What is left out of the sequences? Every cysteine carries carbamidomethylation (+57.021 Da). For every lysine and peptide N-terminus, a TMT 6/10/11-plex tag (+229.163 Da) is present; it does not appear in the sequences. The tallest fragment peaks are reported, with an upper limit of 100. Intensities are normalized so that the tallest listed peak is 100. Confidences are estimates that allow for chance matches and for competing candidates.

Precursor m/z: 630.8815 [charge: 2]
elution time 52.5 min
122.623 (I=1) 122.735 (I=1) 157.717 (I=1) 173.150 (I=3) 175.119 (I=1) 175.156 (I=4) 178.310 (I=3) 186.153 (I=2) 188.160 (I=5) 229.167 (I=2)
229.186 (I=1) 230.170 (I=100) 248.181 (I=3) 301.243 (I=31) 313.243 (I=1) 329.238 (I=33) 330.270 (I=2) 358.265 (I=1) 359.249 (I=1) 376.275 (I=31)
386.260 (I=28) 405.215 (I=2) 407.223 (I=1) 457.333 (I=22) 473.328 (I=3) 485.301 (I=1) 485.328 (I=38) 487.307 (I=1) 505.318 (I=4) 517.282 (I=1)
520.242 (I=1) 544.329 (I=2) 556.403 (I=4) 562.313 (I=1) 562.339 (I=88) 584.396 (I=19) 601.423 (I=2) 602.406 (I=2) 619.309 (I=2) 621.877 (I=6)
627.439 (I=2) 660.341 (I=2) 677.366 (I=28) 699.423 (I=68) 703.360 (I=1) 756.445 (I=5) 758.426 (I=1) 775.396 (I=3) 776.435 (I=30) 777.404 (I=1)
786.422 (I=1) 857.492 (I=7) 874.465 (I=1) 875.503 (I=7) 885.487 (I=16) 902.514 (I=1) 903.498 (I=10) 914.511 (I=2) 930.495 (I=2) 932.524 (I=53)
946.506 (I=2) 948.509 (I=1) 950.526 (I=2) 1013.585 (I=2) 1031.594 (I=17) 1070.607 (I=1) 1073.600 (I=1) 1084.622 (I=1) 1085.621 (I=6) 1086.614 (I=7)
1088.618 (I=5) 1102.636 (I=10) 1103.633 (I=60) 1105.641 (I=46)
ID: VGVVDGEK (0.99)
Modified residues: only the fixed ones | Molecular formula: C50[13C]8H99N11[15N]2O17 | Calculated mass: 1259.7491 Da | Error: -0.5 ppm | Explained intensity: 73% | Cleavages seen: 7 of 7 | From protein: Villin-1 (Vil1, Q62468) | Location: 208-215 | Taxon: Mus musculus | Specificity: one end was not made by the enzyme | Order taken from the database: none
Peak annotations:
- 230.170: tag ion
- 301.243: a1
- 329.238: b1
- 358.265: a2
- 359.249: y1-NH3
- 376.275: y1
- 386.260: b2
- 457.333: a3
- 485.328: b3
- 487.307: y2-H2O
- 505.318: y2
- 544.329: y3-H2O
- 556.403: a4
- 562.339: y3
- 584.396: b4
- 621.877: precursor-H2O 2+
- 660.341: y4-NH3
- 677.366: y4
- 699.423: b5
- 756.445: b6
- 758.426: y5-H2O
- 776.435: y5
- 857.492: y6-H2O
- 875.503: y6
- 885.487: b7
- 914.511: y7-H2O
- 932.524: y7

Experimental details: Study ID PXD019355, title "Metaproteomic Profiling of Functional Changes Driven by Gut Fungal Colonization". The biological material was derived from Mus musculus. Digestion enzyme: trypsin. Instrument: Orbitrap Fusion Lumos; fragmentation: HCD.